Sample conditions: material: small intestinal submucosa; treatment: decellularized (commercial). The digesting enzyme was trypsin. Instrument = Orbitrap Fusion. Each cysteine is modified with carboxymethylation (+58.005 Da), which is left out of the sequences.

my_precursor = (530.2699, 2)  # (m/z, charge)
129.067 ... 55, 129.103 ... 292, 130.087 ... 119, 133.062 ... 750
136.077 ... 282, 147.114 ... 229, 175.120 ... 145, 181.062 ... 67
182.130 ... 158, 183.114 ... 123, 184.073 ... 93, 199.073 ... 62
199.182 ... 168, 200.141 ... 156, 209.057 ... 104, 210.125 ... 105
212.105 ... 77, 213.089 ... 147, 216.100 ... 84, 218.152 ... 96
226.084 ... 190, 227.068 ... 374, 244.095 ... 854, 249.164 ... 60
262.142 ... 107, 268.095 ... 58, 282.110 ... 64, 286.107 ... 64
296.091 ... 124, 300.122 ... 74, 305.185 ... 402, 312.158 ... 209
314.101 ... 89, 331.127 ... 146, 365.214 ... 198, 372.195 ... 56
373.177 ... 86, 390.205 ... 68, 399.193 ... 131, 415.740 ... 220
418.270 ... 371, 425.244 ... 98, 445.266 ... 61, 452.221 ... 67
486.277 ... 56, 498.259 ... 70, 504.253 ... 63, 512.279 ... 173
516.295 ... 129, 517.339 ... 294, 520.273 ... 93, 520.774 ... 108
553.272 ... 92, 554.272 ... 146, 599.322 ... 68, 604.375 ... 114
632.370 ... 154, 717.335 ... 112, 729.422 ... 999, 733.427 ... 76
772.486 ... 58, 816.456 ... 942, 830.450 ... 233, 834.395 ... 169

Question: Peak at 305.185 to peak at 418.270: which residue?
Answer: Peak-to-peak difference 113.085; matches leucine or isoleucine (L/I), residue mass 113.084.

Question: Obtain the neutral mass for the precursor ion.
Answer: A neutral mass of 1058.525 Da follows from (m/z − 1.00728) × 2.

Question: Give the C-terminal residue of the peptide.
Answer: K (lysine).

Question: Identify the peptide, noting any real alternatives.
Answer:
1. DQSPDVLSAK (confident, 99%)

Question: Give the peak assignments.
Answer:
y1 147.114
y2 218.152
y3 305.185
y4 418.270
y5 517.339
y6 632.370
y7 729.422
y7^2 365.214
y8 816.456
b2 244.095
b3 331.127
y1-18 129.103
y1-17 130.087
y2-18 200.141
b2-18 226.084
b2-17 227.068
b3-17 314.101
a2 216.100
int PD 213.089
int SPD-18 282.110
int SPD 300.122
int PDV 312.158
int SPDV 399.193
int PDVL 425.244
int PDVLS 512.279

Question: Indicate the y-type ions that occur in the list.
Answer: y1, y2, y3, y4, y5, y6, y7 and y8.

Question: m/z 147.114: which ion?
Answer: Identity of m/z 147.114: y1 - the last residue (K), charge 1+.

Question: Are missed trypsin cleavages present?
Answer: It has none.